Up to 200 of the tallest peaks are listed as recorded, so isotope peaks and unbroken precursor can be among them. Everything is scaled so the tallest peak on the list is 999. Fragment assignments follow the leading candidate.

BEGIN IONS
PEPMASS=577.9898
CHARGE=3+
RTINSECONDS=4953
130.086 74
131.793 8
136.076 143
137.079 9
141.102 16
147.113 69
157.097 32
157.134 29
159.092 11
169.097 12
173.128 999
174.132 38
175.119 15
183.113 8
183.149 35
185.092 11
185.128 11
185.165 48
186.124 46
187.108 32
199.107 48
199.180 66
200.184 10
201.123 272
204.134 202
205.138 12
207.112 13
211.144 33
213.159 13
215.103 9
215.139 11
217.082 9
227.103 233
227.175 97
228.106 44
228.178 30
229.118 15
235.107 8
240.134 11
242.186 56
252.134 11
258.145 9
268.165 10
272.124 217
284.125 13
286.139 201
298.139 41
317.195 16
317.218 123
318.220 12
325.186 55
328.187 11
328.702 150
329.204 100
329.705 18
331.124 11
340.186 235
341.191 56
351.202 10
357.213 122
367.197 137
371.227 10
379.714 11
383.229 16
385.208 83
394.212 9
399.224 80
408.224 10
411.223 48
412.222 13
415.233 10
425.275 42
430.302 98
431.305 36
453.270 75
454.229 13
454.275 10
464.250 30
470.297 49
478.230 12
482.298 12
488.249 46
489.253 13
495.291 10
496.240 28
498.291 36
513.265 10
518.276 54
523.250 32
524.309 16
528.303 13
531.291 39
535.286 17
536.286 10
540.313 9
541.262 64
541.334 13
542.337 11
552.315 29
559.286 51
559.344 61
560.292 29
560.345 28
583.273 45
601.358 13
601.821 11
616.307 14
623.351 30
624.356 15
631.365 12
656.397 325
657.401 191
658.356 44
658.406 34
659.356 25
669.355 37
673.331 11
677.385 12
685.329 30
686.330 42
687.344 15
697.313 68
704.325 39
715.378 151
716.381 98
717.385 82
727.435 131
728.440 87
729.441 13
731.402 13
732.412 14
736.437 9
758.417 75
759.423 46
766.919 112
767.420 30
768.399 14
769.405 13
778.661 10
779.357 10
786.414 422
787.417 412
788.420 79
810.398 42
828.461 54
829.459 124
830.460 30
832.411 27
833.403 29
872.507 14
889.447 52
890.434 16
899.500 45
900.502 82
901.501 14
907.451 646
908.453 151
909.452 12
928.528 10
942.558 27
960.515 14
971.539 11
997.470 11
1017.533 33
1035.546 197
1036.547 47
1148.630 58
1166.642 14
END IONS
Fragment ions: y1-NH3 130.086; imm Y 136.076; imm Y+i 137.079; y1 147.113; internal VG 157.097; a2 173.128; a2+i 174.132; b2-H2O 183.113; internal PL-CO 183.149; y2-H2O 186.124; y2-NH3 187.108; internal LL-CO 199.180; internal LL-CO+i 200.184; b2 201.123; y2 204.134; y2+i 205.138; internal PL 211.144; internal SE 217.082; internal LL 227.175; internal LL+i 228.178; internal LK 242.186; internal PLN 325.186; internal NSE 331.124; b4 357.213; y3 367.197; internal PLNS 412.222; y8^2 454.229; y4-H2O 478.230; y4 496.240; y9^2 518.276; internal PLNSE 541.262; y5 583.273; y11^2 631.365; y6 697.313; internal PLNSEY 704.325; y7 810.398; y8-H2O 889.447; y8 907.451; y8+i 908.453; y8+2i 909.452; y9-H2O 1017.533; y9 1035.546; y9+i 1036.547; y10 1148.630
Match: TVVGNLLKPLNSEYGK
Match confidence: 0.90
Modifications: none; Chemical formula: C78H130N20O24; Share of listed intensity explained: 41%; Backbone bonds with an ion: 13 of 15; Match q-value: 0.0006; Source protein: Photosystem II reaction center protein H (KK1_050549, A0A151UF02)

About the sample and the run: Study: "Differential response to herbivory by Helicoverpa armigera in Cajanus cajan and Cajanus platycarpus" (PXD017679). The specimen is from Cajanus cajan. Sample details: material: leaf. The proteins had been digested by trypsin. Tandem mass spectra were obtained on Q Exactive HF.